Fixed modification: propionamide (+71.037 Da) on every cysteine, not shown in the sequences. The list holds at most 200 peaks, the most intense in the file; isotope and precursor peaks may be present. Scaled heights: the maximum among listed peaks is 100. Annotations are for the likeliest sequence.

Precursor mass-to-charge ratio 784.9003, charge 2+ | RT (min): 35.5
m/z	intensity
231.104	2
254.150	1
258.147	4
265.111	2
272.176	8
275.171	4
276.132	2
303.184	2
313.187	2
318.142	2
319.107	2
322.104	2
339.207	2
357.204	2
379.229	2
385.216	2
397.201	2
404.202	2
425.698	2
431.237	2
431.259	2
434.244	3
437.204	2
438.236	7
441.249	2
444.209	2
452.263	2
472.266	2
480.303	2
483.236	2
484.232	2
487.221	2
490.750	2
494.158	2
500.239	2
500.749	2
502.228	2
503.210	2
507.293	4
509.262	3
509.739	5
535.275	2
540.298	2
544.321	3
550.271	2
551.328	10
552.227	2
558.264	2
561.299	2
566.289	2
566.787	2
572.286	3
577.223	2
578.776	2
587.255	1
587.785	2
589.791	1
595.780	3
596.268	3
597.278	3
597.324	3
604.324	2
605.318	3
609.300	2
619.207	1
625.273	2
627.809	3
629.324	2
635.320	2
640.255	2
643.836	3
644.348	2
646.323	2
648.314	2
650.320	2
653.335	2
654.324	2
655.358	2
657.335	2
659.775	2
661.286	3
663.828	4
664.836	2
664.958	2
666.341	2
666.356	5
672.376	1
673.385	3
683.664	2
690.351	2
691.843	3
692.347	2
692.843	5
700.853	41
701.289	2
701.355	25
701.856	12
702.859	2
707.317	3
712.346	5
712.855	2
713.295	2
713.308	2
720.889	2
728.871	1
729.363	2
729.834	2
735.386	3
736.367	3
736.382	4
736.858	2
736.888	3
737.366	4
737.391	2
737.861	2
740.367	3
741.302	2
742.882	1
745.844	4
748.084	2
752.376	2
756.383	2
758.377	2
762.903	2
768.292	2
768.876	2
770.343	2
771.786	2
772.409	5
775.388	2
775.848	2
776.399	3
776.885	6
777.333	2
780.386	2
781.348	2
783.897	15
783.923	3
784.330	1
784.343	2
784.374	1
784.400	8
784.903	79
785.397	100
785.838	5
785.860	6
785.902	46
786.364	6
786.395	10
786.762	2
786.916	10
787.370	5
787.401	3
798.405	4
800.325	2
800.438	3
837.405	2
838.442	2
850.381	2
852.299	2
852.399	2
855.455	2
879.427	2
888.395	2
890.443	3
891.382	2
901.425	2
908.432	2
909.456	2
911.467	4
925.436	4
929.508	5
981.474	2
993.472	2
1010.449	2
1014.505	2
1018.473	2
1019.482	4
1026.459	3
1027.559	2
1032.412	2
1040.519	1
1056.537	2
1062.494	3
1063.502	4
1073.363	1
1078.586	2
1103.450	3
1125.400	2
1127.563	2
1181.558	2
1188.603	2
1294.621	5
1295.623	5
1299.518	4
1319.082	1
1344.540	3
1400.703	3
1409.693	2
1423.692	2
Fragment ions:
275.171: y(2)
438.236: y(3)
551.328: y(4)
666.341: y(5)
925.436: y(7)
1062.494: y(8)
595.780: y(9)++
1400.703: y(11)
700.853: y(11)++
736.367: y(12)++
379.229: b(4)
507.293: b(5)
644.348: b(6)
772.409: b(7)
1018.473: b(9)
509.739: b(9)++
566.289: b(10)++
1294.621: b(11)
258.147: y(2)-NH3
908.432: y(7)-NH3
691.843: y(11)-H2O++
776.399: precursor-NH3++
566.787: b(10)++ M+1
692.347: y(11)-H2O++ M+1
701.355: y(11)++ M+1
701.856: y(11)++ M+2
1063.502: y(8) M+1
1295.623: b(11) M+1
Interpretation: PAPLQHQMDIYQK
Assignment confidence: 99%
Modified residues: none
Chemical formula: C70H109N19O20S
Monoisotopic mass: 1567.7817 Da
Share of listed intensity explained: 21%
Backbone bonds with an ion: 10 of 12
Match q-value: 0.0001
Taxon: Homo sapiens
Precursor neutral mass: 1567.786 Da
Termini: one end was not made by the enzyme
Order not shown by the fragments: P3-L4, Q12-K13

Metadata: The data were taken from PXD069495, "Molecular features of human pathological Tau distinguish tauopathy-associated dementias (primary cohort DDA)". The sample originates from Homo sapiens. Conditions of this sample: material: cerebral cortex; clinical group: Alzheimer disease; extract: sarkosyl-insoluble fraction. Proteolytic enzyme: trypsin. Source instrument: timsTOF Pro.